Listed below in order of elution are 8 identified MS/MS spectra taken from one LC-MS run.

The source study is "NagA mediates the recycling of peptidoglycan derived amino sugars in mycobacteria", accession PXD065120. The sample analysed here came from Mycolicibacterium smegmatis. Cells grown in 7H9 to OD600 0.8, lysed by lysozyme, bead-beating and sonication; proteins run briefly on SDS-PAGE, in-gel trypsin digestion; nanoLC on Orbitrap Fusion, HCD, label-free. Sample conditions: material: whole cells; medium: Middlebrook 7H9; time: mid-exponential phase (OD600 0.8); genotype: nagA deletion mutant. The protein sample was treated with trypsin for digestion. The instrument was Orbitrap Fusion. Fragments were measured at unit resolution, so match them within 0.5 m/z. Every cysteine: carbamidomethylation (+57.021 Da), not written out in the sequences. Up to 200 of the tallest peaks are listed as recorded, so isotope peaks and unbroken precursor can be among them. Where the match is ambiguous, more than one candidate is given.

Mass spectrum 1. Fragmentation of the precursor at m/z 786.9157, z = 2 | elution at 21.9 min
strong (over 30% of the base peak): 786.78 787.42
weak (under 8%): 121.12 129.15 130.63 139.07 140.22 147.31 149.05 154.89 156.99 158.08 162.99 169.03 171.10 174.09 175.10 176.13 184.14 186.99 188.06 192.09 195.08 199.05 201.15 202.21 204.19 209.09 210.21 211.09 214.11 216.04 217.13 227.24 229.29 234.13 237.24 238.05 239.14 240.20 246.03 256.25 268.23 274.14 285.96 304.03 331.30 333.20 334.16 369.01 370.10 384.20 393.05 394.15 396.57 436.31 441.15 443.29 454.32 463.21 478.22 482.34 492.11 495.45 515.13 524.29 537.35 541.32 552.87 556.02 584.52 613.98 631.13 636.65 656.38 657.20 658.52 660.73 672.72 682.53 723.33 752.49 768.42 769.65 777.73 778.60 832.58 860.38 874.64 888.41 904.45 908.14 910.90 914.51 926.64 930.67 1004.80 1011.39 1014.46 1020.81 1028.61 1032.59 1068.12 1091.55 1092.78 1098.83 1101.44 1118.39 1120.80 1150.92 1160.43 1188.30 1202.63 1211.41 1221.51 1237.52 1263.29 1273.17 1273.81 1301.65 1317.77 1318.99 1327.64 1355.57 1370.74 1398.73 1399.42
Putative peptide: VRPEAITHQPPGDR
Confidence: 0.99
Runners-up: none found
What each peak is: y1 (175.10) | b2 (256.25) | b4 (482.34) | y5 (541.32) | parent-H2O^2 (777.73) | b8 (904.45) | b9 (1032.59) | y10 (1091.55) | y11-H2O (1202.63) | y12 (1317.77) | a13 (1370.74) | b13 (1398.73)

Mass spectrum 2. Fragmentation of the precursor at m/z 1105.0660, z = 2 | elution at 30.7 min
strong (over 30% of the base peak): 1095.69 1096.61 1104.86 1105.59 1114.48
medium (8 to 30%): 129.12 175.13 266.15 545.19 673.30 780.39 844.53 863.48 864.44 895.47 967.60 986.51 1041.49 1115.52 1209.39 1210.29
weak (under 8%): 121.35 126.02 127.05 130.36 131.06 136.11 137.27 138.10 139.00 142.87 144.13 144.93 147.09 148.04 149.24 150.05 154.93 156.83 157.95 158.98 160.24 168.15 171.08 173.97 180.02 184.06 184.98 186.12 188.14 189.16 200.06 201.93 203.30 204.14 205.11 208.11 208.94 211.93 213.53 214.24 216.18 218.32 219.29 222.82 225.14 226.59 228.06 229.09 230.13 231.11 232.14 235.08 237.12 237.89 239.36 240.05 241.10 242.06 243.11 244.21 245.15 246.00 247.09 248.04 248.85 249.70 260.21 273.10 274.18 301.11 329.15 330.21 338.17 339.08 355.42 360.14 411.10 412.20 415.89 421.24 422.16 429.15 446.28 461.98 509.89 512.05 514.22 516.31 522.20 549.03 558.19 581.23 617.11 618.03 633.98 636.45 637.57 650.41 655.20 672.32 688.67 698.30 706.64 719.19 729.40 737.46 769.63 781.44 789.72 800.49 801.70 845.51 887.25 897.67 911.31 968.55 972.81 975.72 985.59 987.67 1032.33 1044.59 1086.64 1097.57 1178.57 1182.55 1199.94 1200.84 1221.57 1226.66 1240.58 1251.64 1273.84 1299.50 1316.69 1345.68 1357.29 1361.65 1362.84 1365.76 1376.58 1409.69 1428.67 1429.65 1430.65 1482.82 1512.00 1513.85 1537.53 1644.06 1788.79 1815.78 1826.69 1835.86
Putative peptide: KHYEDPSAADPRPSAVEVIK
Confidence: 0.90
Runners-up: none found
What each peak is: y1-H2O (129.12) | immonium Y (136.11) | y1 (147.09) | y2 (260.21) | b2 (266.15) | b3-NH3 (412.20) | b3 (429.15) | b4 (558.19) | b5-H2O (655.20) | b5 (673.30) | b8-NH3 (911.31) | y19^2 (1041.49) | y10 (1095.69) | b10 (1114.48) | b10+i (1115.52)

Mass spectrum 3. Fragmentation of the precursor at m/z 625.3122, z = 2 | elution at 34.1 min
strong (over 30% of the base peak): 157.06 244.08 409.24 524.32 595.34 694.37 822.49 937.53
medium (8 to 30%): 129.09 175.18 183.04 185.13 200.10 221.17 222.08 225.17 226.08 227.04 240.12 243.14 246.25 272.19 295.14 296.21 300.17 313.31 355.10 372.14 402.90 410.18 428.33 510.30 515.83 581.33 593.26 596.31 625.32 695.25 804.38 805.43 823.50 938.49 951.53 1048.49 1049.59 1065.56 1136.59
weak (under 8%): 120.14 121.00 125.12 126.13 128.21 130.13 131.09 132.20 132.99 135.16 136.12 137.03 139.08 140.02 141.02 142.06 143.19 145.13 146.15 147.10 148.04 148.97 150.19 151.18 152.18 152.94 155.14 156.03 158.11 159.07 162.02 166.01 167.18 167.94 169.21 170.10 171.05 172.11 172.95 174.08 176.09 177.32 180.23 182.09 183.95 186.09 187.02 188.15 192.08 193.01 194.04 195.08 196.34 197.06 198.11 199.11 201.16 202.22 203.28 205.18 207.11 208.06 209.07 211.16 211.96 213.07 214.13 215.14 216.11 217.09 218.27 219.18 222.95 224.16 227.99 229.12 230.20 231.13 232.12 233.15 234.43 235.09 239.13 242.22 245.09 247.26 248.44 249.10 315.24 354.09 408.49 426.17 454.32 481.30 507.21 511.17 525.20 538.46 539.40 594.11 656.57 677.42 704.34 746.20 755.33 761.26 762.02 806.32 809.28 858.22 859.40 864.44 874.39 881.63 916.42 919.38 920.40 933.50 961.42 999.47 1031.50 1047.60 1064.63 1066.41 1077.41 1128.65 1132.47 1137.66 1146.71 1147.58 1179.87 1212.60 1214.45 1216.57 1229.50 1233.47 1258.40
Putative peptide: LAQDQVADYAR
Confidence: 0.99
Runners-up: none found
What each peak is: immonium Y (136.12) | a2 or y1-H2O (157.06) | y1 (175.18) | b2 (185.13) | y2 (246.25) | b3-NH3 (296.21) | b3 (313.31) | y7-H2O^2 (402.90) | y3 (409.24) | b4 (428.33) | y4 (524.32) | y4+i (525.20) | b5-NH3 (539.40) | y5 (595.34) | y5+i (596.31) | y6-NH3 (677.42) | y6 (694.37) | y6+i (695.25) | y7-NH3 (805.43) | y7-NH3+i (806.32) | y7 (822.49) | y8 (937.53) | y8+i (938.49) | y9-NH3 (1048.49) | y9-NH3+i (1049.59) | y9 (1065.56) | y9+i (1066.41) | y10 (1136.59) | y10+i (1137.66)

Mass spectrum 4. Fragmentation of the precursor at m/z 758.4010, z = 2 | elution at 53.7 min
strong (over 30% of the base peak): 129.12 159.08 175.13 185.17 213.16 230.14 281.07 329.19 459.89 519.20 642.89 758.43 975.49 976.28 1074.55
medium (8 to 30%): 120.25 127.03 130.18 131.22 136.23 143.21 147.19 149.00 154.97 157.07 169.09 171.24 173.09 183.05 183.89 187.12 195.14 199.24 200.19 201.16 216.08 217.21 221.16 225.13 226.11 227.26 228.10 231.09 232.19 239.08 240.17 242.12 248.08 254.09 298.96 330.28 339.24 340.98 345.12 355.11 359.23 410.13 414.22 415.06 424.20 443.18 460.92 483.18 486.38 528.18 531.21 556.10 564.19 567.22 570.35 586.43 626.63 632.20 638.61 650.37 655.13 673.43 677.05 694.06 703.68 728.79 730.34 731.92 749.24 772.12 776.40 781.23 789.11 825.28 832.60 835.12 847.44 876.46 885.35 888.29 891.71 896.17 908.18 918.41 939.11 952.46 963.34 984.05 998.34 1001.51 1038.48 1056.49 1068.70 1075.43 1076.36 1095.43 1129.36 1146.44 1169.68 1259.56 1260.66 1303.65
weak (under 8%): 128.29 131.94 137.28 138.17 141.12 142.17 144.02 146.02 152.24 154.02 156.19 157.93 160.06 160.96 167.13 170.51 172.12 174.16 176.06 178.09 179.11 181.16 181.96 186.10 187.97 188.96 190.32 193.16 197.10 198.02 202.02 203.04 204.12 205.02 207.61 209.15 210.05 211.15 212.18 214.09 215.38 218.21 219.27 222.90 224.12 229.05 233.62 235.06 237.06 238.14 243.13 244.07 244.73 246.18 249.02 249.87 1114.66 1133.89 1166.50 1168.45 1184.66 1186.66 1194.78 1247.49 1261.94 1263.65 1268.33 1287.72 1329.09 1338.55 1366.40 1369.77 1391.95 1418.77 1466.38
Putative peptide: LVTQVGAAAADCLAR
Confidence: 0.99
Runners-up: none found
What each peak is: y1-H2O (157.07) | y1 (175.13) | a2 (185.17) | b2-H2O (195.14) | b2 (213.16) | y2 (246.18) | y3 (359.23) | b4-H2O or y8^2 (424.20) | y9^2 (459.89) | y4 (519.20) | a6 (570.35) | y7 (776.40) | y8 (847.44) | y9 (918.41) | y10 (975.49) | y11-H2O (1056.49) | y11 (1074.55) | y11+i (1075.43) | y12-H2O (1184.66) | y13 (1303.65)

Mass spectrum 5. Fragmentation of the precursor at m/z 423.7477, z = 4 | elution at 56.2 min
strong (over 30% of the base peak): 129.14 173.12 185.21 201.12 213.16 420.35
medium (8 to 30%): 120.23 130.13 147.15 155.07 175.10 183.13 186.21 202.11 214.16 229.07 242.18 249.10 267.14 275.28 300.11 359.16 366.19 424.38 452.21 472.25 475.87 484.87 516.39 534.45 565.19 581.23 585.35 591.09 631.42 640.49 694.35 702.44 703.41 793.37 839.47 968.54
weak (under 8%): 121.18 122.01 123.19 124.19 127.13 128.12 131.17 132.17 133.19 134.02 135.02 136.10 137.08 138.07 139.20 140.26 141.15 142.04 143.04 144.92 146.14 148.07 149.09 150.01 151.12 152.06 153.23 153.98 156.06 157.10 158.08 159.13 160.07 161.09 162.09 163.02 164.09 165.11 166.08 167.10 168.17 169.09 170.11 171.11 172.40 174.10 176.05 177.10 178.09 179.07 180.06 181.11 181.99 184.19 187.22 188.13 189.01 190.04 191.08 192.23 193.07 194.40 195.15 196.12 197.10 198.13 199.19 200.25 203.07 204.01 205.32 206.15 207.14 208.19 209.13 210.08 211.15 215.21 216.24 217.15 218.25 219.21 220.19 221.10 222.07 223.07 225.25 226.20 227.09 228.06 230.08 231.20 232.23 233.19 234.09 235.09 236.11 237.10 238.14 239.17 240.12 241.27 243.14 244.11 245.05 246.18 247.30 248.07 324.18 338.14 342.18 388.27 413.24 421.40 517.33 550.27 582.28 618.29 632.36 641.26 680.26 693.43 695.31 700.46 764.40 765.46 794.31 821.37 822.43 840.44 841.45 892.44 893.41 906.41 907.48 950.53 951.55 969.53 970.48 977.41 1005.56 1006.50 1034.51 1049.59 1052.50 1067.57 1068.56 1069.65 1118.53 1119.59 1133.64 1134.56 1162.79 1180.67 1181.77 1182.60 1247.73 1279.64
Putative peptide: AEVLVLVEHADGALKK
Confidence: 0.99
Runners-up: none found
What each peak is: y1-H2O (129.14) | y1 (147.15) | a2 (173.12) | b2-H2O (183.13) | b2 (201.12) | y2 (275.28) | b3 (300.11) | y3 (388.27) | b4 (413.24) | y8^2 (420.35) | y9-H2O^2 (475.87) | y9^2 (484.87) | y5 (516.39) | y5+i (517.33) | y10^2 (534.45) | y11^2 (591.09) | y6 (631.42) | y6+i (632.36) | y12^2 (640.49) | y7 (702.44) | y7+i (703.41) | y8 (839.47) | y8+i (840.44) | y9-H2O (950.53) | y9 (968.54) | y9+i (969.53) | y10 (1067.57) | y10+i (1068.56)

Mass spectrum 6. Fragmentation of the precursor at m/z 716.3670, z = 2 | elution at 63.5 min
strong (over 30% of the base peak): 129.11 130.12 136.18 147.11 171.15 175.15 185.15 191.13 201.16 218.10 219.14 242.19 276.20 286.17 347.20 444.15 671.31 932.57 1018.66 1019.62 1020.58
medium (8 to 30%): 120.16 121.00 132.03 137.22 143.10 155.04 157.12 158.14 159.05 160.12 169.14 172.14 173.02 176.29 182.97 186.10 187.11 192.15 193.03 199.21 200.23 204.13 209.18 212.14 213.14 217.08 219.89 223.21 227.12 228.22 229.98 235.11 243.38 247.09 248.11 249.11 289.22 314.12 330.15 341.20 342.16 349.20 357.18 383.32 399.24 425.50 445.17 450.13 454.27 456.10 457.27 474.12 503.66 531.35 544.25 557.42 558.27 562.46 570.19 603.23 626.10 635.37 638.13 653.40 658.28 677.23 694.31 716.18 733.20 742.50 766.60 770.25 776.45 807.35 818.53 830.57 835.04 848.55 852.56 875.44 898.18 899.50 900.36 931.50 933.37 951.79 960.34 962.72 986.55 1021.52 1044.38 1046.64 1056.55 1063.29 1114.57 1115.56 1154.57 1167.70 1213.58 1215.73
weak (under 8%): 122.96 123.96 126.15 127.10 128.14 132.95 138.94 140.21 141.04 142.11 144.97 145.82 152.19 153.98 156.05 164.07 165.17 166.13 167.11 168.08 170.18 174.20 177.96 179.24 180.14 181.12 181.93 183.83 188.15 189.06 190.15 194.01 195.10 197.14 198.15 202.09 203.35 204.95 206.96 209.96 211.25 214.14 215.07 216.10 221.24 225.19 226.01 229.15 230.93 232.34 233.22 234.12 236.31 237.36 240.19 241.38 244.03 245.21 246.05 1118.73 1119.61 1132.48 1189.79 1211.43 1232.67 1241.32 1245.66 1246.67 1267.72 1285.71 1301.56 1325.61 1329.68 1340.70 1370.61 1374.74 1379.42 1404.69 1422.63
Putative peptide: AFVTDGFHLPEAK
Confidence: 0.99
Runners-up: none found
What each peak is: immonium F (120.16) | y1-H2O (129.11) | y1 (147.11) | a2 (191.13) | b2-H2O or y2-NH3 (201.16) | y2 (218.10) | b2 (219.14) | y3-NH3 (330.15) | y3 (347.20) | y4 (444.15) | y4+i (445.17) | y5 (557.42) | y6 (694.31) | b8 (875.44) | y10 (1114.57) | y10+i (1115.56) | y11 (1213.58) | b12 (1285.71)

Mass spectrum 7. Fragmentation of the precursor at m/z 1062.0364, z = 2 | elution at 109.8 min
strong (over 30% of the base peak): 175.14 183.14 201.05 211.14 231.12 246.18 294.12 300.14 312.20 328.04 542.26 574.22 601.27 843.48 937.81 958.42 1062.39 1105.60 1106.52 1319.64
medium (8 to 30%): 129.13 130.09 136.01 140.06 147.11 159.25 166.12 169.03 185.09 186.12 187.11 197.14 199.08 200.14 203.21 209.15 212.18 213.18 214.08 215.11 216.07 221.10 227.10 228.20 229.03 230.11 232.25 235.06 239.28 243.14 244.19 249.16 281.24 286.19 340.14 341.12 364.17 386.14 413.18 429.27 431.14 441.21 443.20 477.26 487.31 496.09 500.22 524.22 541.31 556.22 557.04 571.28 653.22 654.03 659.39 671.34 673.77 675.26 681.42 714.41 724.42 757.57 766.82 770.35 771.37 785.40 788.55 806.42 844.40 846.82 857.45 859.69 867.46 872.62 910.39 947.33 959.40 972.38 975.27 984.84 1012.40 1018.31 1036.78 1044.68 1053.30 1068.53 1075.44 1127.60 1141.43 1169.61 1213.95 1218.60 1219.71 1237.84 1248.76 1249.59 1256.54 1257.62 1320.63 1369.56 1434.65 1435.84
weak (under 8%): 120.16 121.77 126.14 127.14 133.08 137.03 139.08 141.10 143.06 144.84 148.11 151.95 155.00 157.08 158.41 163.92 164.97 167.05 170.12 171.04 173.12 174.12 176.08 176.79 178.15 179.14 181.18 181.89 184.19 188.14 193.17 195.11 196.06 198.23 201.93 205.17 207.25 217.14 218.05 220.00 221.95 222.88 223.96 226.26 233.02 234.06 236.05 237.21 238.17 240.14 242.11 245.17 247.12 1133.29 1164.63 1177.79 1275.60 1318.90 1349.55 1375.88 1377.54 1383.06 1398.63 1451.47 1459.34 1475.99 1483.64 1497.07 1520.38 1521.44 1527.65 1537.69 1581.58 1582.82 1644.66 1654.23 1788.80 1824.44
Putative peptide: TEPLTFDTLFDEINQLAR
Confidence: 0.99
Runners-up: none found
What each peak is: immonium F (120.16) | y1-H2O (157.08) | y1 (175.14) | y2-H2O (228.20) | b2 (231.12) | y2 (246.18) | a3 (300.14) | b3 (328.04) | a4 (413.18) | b4 (441.21) | y4 (487.31) | b5-H2O (524.22) | b5 (542.26) | y5 (601.27) | b6-H2O (671.34) | y6 (714.41) | y7 (843.48) | y7+i (844.40) | y8 (958.42) | y8+i (959.40) | parent-H2O^2 (1053.30) | y9 (1105.60) | y9+i (1106.52) | y10 (1218.60) | y10+i (1219.71) | y11 (1319.64) | y11+i (1320.63) | y12 (1434.65) | y12+i (1435.84)

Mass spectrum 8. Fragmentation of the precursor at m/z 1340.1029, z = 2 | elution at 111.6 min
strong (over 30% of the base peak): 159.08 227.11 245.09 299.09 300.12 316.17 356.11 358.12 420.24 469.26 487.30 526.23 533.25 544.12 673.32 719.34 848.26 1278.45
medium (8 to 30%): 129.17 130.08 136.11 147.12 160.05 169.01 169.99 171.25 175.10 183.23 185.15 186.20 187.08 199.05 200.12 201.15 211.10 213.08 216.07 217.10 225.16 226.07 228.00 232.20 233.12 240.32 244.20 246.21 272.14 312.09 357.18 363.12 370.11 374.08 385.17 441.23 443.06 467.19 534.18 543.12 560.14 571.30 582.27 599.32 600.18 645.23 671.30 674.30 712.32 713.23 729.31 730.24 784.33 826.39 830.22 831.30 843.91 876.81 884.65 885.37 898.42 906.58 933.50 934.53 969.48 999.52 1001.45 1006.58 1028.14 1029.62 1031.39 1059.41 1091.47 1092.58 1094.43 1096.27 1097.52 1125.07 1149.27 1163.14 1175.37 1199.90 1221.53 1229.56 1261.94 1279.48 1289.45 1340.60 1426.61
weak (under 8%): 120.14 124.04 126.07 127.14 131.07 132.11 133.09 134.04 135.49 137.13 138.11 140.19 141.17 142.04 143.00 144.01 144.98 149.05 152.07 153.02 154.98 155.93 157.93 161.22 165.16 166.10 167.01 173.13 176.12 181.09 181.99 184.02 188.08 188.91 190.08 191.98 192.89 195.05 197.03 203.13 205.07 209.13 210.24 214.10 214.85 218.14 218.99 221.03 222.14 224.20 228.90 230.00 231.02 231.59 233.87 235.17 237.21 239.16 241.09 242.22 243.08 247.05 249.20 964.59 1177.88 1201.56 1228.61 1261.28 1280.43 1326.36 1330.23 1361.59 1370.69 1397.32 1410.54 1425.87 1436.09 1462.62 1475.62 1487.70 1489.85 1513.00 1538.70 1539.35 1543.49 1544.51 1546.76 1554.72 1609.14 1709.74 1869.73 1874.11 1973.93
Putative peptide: EDIWEPEEILFGEEDEWLGTDK
Confidence: 0.99
Runners-up: none found
What each peak is: immonium F (120.14) | y1-NH3 (130.08) | y1 (147.12) | immonium W (159.08) | a2 (217.10) | b2-H2O (227.11) | b2 (245.09) | b3 (358.12) | y3 (363.12) | y4 (420.24) | b4-H2O (526.23) | y5 (533.25) | b4 (544.12) | a5 (645.23) | b5 (673.32) | b5+i (674.30) | y6 (719.34) | y14^2 (826.39) | y7-NH3 (831.30) | y7 (848.26) | b8 (1028.14) | y9 (1092.58) | y10 (1221.53) | y11 (1278.45) | y11+i (1279.48) | y13 (1538.70)